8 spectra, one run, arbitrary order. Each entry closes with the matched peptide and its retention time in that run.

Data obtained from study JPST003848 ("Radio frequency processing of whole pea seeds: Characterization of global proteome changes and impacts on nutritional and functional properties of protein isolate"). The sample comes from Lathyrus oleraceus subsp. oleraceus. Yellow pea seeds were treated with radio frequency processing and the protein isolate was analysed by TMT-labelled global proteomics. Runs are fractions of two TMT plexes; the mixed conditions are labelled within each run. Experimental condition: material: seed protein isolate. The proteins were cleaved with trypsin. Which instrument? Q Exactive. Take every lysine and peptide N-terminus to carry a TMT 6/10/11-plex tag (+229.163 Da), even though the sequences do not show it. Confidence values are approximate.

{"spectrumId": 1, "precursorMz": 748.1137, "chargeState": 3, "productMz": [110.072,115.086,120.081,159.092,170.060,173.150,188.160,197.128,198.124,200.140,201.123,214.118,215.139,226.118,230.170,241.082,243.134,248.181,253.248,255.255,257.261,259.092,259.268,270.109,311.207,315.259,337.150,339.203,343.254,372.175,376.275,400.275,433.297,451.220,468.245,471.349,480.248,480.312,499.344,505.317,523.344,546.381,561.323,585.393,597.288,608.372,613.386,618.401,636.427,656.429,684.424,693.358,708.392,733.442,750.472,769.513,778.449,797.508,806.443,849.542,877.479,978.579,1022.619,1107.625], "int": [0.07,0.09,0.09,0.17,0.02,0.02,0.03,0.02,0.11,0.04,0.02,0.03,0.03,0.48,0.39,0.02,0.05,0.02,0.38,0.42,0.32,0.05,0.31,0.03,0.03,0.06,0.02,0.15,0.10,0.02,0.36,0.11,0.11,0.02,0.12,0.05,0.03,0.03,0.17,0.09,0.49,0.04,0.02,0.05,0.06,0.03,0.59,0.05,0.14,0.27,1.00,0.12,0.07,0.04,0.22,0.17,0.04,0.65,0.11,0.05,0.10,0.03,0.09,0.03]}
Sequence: IGVNAIPQIEEVNIFK
Chance of being right: 0.99
Annotation:
120.081 imm. F
198.124 int(PQ-CO)
214.118 int(VN)
215.139 int(IE-CO)
226.118 int(PQ)
230.170 whole tag
241.082 int(EE-H2O)
243.134 int(IE)
259.092 int(EE)
315.259 a1
339.203 int(IPQ)
343.254 b1
372.175 int(IEE)
376.275 y1
400.275 b2
468.245 int(PQIE)
471.349 a3
499.344 b3
523.344 y2
585.393 a4
597.288 int(PQIEE)
613.386 b4
636.427 y3
656.429 a5
684.424 b5
733.442 y4-NH3
750.472 y4
769.513 a6
797.508 b6
849.542 y5
978.579 y6
1022.619 b8
1107.625 y7
tR = 83.8 min

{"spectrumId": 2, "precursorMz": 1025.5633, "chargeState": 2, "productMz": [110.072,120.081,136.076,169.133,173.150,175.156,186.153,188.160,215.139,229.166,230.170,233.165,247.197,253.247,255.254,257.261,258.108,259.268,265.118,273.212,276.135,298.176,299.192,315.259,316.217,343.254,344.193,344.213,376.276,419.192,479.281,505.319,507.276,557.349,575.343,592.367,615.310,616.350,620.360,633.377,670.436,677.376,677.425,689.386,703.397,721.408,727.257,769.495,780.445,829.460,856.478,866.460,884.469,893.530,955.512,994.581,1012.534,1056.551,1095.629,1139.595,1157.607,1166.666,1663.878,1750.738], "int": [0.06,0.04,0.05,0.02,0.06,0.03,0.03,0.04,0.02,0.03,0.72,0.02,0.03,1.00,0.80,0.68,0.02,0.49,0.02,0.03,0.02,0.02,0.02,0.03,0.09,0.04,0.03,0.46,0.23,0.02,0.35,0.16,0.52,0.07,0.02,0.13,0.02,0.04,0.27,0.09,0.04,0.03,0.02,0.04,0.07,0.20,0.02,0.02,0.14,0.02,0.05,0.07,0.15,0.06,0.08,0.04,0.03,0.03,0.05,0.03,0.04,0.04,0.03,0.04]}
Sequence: NYITYATTLFQEK
Chance of being right: 0.99
Annotation:
120.081 imm. F
136.076 imm. Y
215.139 int(IT)
230.170 whole tag
258.108 int(QE)
265.118 int(TY)
276.135 int(FQ)
316.217 a1
344.213 b1
376.276 y1
479.281 a2
505.319 y2
507.276 b2
592.367 a3
616.350 y3-NH3
620.360 b3
633.377 y3
703.397 b4-H2O
721.408 b4
780.445 y4
856.478 a5
866.460 b5-H2O
884.469 b5
893.530 y5
955.512 b6
994.581 y6
1056.551 b7
1095.629 y7
1139.595 b8-H2O
1157.607 b8
1166.666 y8
tR = 77.0 min

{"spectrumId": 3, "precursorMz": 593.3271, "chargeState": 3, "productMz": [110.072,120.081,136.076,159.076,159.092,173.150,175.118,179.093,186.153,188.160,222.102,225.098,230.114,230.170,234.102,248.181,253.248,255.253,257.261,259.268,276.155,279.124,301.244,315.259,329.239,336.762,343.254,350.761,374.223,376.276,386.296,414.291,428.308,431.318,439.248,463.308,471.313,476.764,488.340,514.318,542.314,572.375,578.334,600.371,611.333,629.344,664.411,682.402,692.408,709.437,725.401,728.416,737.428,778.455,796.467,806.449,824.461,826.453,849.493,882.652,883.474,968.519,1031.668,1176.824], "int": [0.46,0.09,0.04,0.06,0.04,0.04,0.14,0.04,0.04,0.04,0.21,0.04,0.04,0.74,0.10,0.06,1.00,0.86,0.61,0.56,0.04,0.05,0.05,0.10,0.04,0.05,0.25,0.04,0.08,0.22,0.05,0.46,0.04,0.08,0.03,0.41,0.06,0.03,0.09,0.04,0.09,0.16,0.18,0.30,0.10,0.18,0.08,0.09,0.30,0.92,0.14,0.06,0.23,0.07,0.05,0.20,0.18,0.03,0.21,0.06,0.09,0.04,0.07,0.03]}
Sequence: LAWHSAGTFDSK
Chance of being right: 0.99
Annotation:
110.072 imm. H
120.081 imm. F
159.092 imm. W
230.114 int(AGT)
230.170 whole tag
315.259 a1
343.254 b1
376.276 y1
386.296 a2
414.291 b2
439.248 b6-H2O++
463.308 y2
476.764 b7++
572.375 a3
578.334 y3
600.371 b3
709.437 a4
725.401 y4
737.428 b4
796.467 a5
806.449 b5-H2O
824.461 b5
826.453 y5
883.474 y6
tR = 47.6 min

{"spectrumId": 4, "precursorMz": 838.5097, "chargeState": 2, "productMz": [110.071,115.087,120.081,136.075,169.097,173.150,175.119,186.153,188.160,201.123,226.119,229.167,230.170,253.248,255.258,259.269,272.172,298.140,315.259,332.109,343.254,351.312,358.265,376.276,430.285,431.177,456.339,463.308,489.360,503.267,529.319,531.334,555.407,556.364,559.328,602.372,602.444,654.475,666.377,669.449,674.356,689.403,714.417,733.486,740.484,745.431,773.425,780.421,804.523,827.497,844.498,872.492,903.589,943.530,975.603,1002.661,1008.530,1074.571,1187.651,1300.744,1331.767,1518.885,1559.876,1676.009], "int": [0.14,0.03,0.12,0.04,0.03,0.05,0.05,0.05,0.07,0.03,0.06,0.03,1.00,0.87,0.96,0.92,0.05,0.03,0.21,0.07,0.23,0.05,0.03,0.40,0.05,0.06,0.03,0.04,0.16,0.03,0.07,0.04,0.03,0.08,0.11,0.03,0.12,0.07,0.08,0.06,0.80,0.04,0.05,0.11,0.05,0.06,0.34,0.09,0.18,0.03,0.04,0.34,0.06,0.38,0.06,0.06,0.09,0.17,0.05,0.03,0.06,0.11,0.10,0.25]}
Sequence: ISEDVVAMLLK
Chance of being right: 0.99
Annotation:
230.170 whole tag
315.259 a1
332.109 int(SED)
343.254 b1
358.265 y1-H2O
376.276 y1
430.285 b2
431.177 int(SEDV)
489.360 y2
531.334 a3
559.328 b3
602.444 y3
674.356 b4
733.486 y4
745.431 a5
773.425 b5
804.523 y5
844.498 a6
872.492 b6
903.589 y6
943.530 b7
1002.661 y7
1074.571 b8
1187.651 b9
1300.744 b10
1676.009 precursor
tR = 87.0 min

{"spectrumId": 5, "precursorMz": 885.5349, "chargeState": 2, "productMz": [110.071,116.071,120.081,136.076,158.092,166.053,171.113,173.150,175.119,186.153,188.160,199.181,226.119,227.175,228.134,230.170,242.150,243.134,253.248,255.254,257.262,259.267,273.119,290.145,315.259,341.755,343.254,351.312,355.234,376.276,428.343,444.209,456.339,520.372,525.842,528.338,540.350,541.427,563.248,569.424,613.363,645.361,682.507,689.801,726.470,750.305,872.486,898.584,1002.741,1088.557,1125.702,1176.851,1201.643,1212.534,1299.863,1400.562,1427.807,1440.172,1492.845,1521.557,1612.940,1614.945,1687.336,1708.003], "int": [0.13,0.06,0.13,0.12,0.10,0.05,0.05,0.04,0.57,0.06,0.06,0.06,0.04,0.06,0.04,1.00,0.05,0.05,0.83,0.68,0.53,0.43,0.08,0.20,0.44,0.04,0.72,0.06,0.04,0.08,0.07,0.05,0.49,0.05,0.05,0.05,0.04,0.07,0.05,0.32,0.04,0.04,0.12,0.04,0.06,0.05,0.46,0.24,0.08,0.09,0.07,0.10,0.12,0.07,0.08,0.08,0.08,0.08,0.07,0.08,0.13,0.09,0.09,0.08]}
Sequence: LILLTDVAGILEDR
Chance of being right: 0.99
Annotation:
158.092 y1-NH3
171.113 int(VA)
175.119 y1
199.181 int(IL-CO)
227.175 int(IL)
228.134 int(VAG)
230.170 whole tag
242.150 int(AGI)
243.134 int(LE)
273.119 y2-NH3
290.145 y2
315.259 a1
343.254 b1
355.234 int(AGIL)
428.343 a2
456.339 b2
541.427 a3
569.424 b3
645.361 y5
682.507 b4
872.486 y8
898.584 b6
1088.557 y10
1125.702 b9
1201.643 y11
1427.807 y13
tR = 97.3 min

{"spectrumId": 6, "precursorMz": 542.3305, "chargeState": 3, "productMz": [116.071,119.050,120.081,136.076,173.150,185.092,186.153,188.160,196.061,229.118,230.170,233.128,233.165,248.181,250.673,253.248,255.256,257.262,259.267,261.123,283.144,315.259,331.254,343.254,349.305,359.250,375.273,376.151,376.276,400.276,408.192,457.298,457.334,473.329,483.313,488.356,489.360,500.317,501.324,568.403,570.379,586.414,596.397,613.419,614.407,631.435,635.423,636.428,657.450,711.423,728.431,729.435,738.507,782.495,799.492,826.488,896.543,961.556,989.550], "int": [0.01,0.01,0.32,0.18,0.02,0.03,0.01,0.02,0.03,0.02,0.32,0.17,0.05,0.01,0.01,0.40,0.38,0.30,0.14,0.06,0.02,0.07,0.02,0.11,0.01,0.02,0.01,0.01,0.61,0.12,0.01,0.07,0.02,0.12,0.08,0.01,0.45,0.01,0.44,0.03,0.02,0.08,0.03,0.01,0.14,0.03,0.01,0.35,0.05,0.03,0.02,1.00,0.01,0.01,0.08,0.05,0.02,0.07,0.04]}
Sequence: LGTIDPYFIK
Chance of being right: 0.99
Annotation:
120.081 imm. F
136.076 imm. Y
229.118 int(ID)
230.170 whole tag
233.128 int(PY-CO)
261.123 int(PY)
315.259 a1
343.254 b1
359.250 y1-NH3
376.151 int(DPY)
376.276 y1
400.276 b2
408.192 int(PYF)
473.329 a3
483.313 b3-H2O
489.360 y2
501.324 b3
586.414 a4
596.397 b4-H2O
614.407 b4
636.428 y3
711.423 b5-H2O
729.435 b5
799.492 y4
826.488 b6
896.543 y5
961.556 a7
989.550 b7
tR = 72.5 min

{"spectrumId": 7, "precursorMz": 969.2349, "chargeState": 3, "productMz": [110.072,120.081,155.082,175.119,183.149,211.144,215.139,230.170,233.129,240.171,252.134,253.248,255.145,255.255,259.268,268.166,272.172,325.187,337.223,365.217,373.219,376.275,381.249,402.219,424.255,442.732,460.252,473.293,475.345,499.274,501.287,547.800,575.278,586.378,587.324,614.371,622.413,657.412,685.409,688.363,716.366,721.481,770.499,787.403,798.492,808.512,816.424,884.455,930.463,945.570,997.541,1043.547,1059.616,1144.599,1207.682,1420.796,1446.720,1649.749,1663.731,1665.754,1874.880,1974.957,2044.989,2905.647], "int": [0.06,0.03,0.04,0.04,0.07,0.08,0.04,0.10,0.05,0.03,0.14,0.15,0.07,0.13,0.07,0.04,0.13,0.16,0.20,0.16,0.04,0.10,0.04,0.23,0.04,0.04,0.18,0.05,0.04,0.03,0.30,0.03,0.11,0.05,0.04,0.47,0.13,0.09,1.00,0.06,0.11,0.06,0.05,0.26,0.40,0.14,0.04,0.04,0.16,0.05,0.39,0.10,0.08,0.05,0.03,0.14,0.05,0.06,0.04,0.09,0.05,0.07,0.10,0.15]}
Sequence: DIEEAPLPINVILSINHSVFVK
Chance of being right: 0.99
Annotation:
110.072 imm. H
120.081 imm. F
230.170 whole tag
325.187 int(PIN)
376.275 y1
424.255 int(PINV)
473.293 y6++
475.345 y2
587.324 b3
622.413 y3
716.366 b4
721.481 y4
787.403 b5
808.512 y5
884.455 b6
945.570 y6
997.541 b7
1059.616 y7
1207.682 b9
1420.796 b11
tR = 92.8 min

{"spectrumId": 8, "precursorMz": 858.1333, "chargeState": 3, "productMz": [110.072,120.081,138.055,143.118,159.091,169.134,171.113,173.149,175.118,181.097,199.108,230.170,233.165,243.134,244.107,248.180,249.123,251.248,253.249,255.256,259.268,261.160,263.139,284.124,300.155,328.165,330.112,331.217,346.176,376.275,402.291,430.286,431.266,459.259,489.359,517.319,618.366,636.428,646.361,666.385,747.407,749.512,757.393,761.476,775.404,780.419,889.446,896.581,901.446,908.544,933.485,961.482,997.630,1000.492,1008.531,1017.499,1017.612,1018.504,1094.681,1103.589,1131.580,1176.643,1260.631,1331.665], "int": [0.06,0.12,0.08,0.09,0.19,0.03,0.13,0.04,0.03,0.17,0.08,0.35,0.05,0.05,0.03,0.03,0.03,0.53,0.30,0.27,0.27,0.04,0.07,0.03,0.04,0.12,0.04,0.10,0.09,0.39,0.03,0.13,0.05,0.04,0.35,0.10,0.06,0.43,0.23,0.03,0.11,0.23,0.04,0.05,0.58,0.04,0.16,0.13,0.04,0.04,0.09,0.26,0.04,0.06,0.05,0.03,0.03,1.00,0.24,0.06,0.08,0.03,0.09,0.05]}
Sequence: TVSEEWGIEAM(ox)PTFLFLK
Chance of being right: 0.99
Annotation:
120.081 imm. F
143.118 int(GI-CO)
159.091 imm. W
171.113 int(GI)
181.097 int(PT-H2O)
199.108 int(PT)
230.170 whole tag
233.165 int(FL-CO)
243.134 int(IE)
244.107 int(WG)
249.123 int(TF)
261.160 int(FL)
300.155 int(GIE)
328.165 int(PTF-H2O)
331.217 b1
346.176 int(PTF)
376.275 y1
402.291 a2
430.286 b2
459.259 int(PTFL)
489.359 y2
517.319 b3
618.366 a4
636.428 y3
646.361 b4
747.407 a5
749.512 y4
757.393 b5-H2O
775.404 b5
896.581 y5
933.485 a6
961.482 b6
997.630 y6
1000.492 b7-H2O
1018.504 b7
1094.681 y7
1103.589 a8
1131.580 b8
1260.631 b9
1331.665 b10
tR = 89.2 min